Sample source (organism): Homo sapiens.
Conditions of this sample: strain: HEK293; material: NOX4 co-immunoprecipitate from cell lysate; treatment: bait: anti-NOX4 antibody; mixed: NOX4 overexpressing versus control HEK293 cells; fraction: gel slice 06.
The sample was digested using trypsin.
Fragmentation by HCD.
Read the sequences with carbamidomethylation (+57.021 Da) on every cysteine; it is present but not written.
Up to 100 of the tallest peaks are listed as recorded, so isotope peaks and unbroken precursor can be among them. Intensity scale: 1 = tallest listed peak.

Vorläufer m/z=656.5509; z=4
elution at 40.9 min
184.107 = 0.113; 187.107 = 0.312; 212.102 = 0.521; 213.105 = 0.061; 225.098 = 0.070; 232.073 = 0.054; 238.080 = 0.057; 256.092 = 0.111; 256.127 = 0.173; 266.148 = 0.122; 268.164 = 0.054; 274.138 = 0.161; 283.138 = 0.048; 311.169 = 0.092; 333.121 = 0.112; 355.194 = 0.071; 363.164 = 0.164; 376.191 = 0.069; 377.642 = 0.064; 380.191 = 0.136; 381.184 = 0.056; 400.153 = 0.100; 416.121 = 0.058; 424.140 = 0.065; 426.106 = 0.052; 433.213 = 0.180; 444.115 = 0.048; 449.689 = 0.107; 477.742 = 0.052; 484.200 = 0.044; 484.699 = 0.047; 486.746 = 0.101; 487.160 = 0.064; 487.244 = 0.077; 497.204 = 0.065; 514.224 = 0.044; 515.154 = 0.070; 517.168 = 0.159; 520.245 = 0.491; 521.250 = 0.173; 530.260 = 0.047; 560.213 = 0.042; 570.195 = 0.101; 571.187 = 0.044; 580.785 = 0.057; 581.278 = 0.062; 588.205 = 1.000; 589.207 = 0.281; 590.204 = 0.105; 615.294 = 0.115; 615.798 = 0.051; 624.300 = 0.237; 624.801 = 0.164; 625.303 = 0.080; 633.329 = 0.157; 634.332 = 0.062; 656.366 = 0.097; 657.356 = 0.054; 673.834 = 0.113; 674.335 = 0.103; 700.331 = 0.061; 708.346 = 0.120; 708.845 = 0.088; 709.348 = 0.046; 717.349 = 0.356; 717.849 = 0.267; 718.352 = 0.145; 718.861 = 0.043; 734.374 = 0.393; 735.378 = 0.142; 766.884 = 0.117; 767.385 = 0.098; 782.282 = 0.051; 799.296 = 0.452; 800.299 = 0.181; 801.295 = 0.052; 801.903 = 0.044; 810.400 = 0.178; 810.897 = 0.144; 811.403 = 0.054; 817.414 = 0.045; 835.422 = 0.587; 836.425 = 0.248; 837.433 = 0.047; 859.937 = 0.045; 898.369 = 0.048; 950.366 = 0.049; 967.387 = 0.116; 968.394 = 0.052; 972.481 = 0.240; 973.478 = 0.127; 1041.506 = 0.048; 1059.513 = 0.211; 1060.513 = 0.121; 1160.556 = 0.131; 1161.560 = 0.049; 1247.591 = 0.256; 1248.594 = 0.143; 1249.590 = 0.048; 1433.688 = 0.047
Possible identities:
1) [+42.0106]-M[+15.9949]SGECAPNVSVSVSTSHTTISGGGSR (0.90)
Theoretical neutral mass: 2622.1650 Da; Precursor mass error: +3.6 ppm; Explained intensity: 64%; Protein match: Keratin, type II cytoskeletal 1 (KRT1, P04264); Taxon: Homo sapiens; Order not fixed by the main ion series: M1-N8, G23-R26
Annotation: {"376.191": "y4", "433.213": "y5 +G", "520.245": "y6 +S", "633.329": "y7 +I", "734.374": "y8 +T", "835.422": "y9 +T", "972.481": "y10 +H", "486.746": "y10^2", "1059.513": "y11 +S", "530.260": "y11^2", "1160.556": "y12 +T", "580.785": "y12^2", "1247.591": "y13 +S", "624.300": "y13^2", "673.834": "y14^2 +V", "1433.688": "y15 +S", "717.349": "y15^2", "766.884": "y16^2 +V", "810.400": "y17^2 +S", "859.937": "y18^2 +V", "817.414": "y9-18", "477.742": "y10-18^2", "1041.506": "y11-18", "615.294": "y13-18^2", "708.346": "y15-18^2", "184.107": "internal-PN-28", "187.107": "internal-VS", "212.102": "internal-PN", "225.098": "internal-SH", "232.073": "internal-CA", "256.127": "internal-SVS-18", "274.138": "internal-SVS", "283.138": "internal-APN", "311.169": "internal-PNV", "213.105": "internal-PN M+1", "487.244": "y10^2 M+1", "521.250": "y6 M+1", "615.798": "y13-18^2 M+1", "624.801": "y13^2 M+1", "625.303": "y13^2 M+2", "634.332": "y7 M+1", "674.335": "y14^2 M+1", "708.845": "y15-18^2 M+1", "709.348": "y15-18^2 M+2", "717.849": "y15^2 M+1", "718.352": "y15^2 M+2", "735.378": "y8 M+1", "767.385": "y16^2 M+1", "810.897": "y17^2 M+1", "811.403": "y17^2 M+2", "836.425": "y9 M+1", "837.433": "y9 M+2", "973.478": "y10 M+1", "1060.513": "y11 M+1", "1161.560": "y12 M+1", "1248.594": "y13 M+1", "1249.590": "y13 M+2"}